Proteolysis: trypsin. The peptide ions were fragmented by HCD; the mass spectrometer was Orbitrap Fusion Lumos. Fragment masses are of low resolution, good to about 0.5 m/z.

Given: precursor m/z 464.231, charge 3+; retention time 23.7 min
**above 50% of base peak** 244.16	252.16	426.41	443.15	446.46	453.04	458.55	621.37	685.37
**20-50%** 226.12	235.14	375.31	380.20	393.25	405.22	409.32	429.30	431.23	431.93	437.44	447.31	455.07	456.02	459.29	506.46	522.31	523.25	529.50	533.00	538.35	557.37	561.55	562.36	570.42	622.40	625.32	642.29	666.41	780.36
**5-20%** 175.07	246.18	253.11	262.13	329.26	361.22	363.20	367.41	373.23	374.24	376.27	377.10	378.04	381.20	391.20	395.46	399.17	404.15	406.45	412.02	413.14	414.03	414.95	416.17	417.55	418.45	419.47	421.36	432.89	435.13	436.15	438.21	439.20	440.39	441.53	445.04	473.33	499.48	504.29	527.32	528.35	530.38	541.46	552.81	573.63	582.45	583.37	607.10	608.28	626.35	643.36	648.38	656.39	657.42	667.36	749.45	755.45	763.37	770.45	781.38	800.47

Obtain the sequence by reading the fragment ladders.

The 3+ precursor ion, m/z 464.231, has neutral mass 1389.671 Da.

Beginning at water plus a proton (19.018), read the y ions from the C-terminus:
y2 246.18: +227.16 = tentatively A + R, or K/Q + V, or L/I + N, order unknown
y3 393.25: +147.07 = perhaps F, or M(+15.99)
y4 522.31: +129.06 = E
y5 621.37: +99.06 = V
y6 749.45: +128.08 = K/Q
From the last y ion up to MH+: 641.23 = a gap that this step does not resolve

b series, read from the N-terminus, beginning at a proton (1.007):
b2 252.16: +251.15 = tentatively H + N, order unknown
b3 380.20: +128.04 = K/Q
b4 527.32: +147.12 = F
b5 642.29: +114.97 = D
b6 770.45: +128.16 = K/Q

Sequence with mass gaps: [251.15 Da](K/Q)FD(K/Q)VE[147.07 Da][227.16 Da].

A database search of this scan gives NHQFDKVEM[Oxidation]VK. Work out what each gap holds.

251.15 Da is NH, whose residues add up to 251.102.
147.07 Da is M[Oxidation], whose residues add up to 147.035.
227.16 Da is VK, whose residues add up to 227.163.
Peptide mass: 1389.671 Da (calculated).

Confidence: 99%
Explained peaks: b2-NH3 235.14 | y2 246.18 | b2 252.16 | b3-NH3 363.20 | y6^2 or y3-H2O 375.31 | b3 380.20 | y3 393.25 | y10^3 or b7-H2O^2 426.41 | p-H2O^3 458.55 | y4-H2O 504.29 | y8^2 506.46 | y4 522.31 | b4 527.32 | y9^2 570.42 | y5 621.37 | y5 13C 622.40 | b5 642.29 | b5 13C 643.36 | y6 749.45 | b6 770.45